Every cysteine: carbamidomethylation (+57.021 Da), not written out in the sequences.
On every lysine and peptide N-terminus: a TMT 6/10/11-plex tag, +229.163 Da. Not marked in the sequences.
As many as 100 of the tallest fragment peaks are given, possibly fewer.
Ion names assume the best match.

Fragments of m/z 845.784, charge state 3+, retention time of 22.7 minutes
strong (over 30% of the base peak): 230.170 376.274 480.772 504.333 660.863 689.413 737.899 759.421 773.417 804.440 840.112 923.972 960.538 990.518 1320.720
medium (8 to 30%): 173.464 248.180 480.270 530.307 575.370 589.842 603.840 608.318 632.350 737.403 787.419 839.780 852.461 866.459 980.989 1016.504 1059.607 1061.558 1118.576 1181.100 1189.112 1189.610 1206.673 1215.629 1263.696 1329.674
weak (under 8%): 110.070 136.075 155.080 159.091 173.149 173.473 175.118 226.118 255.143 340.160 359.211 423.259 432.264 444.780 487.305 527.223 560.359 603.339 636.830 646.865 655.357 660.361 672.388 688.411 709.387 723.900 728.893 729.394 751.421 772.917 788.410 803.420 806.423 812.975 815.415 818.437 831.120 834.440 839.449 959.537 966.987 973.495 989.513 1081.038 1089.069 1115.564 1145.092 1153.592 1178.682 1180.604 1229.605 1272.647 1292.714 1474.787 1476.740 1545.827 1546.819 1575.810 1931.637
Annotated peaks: {"y1": 376.27, "y2": 504.33, "y3": 575.37, "y4": 689.41, "y5": 804.44, "y6": 990.52, "y7": 1061.56, "y8": 1118.58, "y9": 1215.63, "y9^2": 608.32, "y10": 1272.65, "y10^2": 636.83, "y11": 1329.67, "y12": 1476.74, "y13": 1575.81, "y13^2": 788.41, "y16^2": 1089.07, "b1": 359.21, "b3^2": 423.26, "b4": 960.54, "b4^2": 480.77, "b5": 1059.61, "b5^2": 530.31, "b6": 1206.67, "b6^2": 603.84, "b7": 1263.70, "b7^2": 632.35, "b8": 1320.72, "b8^2": 660.86, "b9^2": 709.39, "b10": 1474.79, "b10^2": 737.90, "b11": 1545.83, "b11^2": 773.42, "b12^2": 866.46, "b13^2": 923.97, "b14^2": 980.99, "b15^2": 1016.50, "y2-17": 487.31, "y4-17": 672.39, "y5-17": 787.42, "y6-17": 973.50, "b10-18^2": 728.89, "a6": 1178.68, "a8": 1292.71, "p-18^3": 839.78, "p-17^3": 840.11, "int GP": 155.08, "int PGA": 226.12, "int PGAWD": 527.22, "immonium W": 159.09, "tag ion": 230.17, "b10-18^2 M+1": 729.39, "b11 M+1": 1546.82}
Call: EKEDVFGGPGAWDNAQK (near certain)
Modified residues: only the fixed ones
Formula: C105[13C]12H178N25[15N]3O34
Calculated mass: 2534.3374 Da
Source protein: DNA-directed RNA polymerase subunit (CTHT_0015050, G0S1W3)
Position in protein: 50-66
Precursor neutral mass: 2534.330 Da

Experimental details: Biological source: Thermochaetoides thermophila. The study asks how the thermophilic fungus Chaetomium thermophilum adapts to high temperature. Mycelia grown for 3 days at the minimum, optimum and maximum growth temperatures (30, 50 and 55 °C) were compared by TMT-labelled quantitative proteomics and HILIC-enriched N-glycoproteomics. Sample conditions: strain: CGMCC 3.17990; material: mycelium; medium: CCM medium; time: 3 days growth; temperature: 30, 50 and 55 °C mixed in one TMT set; fraction: 14. Proteolysis: trypsin. Which instrument and fragmentation? Q Exactive Plus and HCD.